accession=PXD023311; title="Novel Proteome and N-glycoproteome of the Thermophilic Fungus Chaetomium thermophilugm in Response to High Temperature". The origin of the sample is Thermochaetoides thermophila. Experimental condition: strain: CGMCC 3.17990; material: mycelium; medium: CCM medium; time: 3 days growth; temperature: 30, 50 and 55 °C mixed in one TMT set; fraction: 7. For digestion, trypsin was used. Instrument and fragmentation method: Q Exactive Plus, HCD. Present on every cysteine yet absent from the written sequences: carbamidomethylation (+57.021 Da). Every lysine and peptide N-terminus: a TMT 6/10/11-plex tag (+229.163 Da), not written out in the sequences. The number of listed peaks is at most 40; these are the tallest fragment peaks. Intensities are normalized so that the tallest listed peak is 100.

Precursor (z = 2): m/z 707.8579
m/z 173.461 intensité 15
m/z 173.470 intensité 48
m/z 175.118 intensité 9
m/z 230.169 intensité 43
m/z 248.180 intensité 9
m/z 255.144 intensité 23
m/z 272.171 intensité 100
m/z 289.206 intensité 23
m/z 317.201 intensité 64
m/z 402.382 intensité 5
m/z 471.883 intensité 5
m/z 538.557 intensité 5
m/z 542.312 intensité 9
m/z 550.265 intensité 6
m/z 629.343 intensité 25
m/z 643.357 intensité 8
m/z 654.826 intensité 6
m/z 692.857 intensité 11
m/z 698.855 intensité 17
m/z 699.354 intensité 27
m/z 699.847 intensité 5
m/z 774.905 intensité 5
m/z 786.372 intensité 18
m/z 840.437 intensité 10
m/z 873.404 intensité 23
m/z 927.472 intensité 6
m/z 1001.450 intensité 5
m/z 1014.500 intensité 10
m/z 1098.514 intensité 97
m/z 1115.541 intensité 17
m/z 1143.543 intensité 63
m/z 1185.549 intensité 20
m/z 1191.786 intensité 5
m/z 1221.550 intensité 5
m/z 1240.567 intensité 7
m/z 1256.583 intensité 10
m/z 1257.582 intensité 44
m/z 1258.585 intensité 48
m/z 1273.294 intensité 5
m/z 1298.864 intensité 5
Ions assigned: y(1) +R 175.12; y(2) +P 272.17; y(7) 786.37; y(8) +S 873.40; y(10) +PQ 1098.51; b(1) +S 317.20; b(3) +PQ 542.31; b(4) +S 629.34; b(6) +PN 840.44; b(7) +S 927.47; b(8) +S 1014.50; b(9) +E 1143.54; y(2)-NH3 255.14; a(1) 289.21; a(9) 1115.54; prec-H2O²⁺ 698.86; intact tag 230.17; prec-H2O²⁺+i 699.35
Candidates, best first:
1. SPQSPNSSEPR - confident, 99%
PTMs: only the fixed ones; Elemental formula: C55[13C]4H96N17[15N]O22; Precursor mass error: -2.7 ppm; Bond coverage: 8 of 10; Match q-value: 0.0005; Protein match: Thiosulfate sulfurtransferase-like protein (CTHT_0048050, G0SAW7); Species: Chaetomium thermophilum; Stretches of unproven order: P2-Q3, P5-N6